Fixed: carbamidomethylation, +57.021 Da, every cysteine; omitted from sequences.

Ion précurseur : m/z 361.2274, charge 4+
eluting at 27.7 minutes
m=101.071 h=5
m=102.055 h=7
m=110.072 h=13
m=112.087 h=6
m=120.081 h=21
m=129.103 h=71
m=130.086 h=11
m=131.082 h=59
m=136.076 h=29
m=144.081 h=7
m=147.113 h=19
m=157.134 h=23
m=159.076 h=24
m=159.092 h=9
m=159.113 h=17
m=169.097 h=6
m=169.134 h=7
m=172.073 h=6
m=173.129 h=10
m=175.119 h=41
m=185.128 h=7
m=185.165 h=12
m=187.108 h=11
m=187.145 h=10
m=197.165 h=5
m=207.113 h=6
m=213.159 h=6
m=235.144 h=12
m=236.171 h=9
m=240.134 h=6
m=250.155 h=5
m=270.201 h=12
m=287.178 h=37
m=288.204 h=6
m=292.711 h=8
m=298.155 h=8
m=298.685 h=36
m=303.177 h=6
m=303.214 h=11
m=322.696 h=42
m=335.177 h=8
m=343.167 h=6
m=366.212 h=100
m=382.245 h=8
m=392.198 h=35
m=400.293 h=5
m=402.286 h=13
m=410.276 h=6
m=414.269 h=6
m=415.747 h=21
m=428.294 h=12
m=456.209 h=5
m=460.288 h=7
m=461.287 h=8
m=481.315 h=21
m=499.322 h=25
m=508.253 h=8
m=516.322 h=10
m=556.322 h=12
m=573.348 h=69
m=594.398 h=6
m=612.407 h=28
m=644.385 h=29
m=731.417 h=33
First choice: ALKSVLVSAGNVKR [99%]
Modified residues: none | Molecular formula: C63H116N20O18 | Explained intensity: 61% | Neutral mass: 1440.880 Da
Marked peaks: 112.087 (immonium R-NH3), 131.082 (internal SA-CO), 157.134 (a2), 159.076 (internal SA), 159.113 (internal SV-CO), 169.097 (internal SV-H2O), 172.073 (internal GN), 175.119 (y1), 185.128 (b2), 185.165 (internal VL-CO), 187.108 (internal SV), 213.159 (internal VL), 250.155 (y4-NH3++), 287.178 (y5++), 303.214 (y2), 322.696 (y6++), 366.212 (y7++), 382.245 (b4-H2O), 402.286 (y3), 415.747 (y8++), 481.315 (b5-H2O), 499.322 (b5), 516.322 (y4), 556.322 (y5-NH3), 573.348 (y5), 594.398 (b6-H2O), 612.407 (b6), 644.385 (y6), 731.417 (y7)

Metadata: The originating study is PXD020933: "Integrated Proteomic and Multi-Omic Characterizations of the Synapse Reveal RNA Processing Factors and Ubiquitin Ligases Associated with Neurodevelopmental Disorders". The study covers Homo sapiens and Mus musculus. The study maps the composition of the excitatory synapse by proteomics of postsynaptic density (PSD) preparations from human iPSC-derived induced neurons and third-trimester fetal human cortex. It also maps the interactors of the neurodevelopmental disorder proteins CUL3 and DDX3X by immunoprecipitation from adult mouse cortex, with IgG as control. The sample: strain: hiPSC-derived induced neurons; material: induced neurons; time: 3 weeks; extract: postsynaptic density fraction. Protein cleavage by trypsin. Measured on Q Exactive (HCD).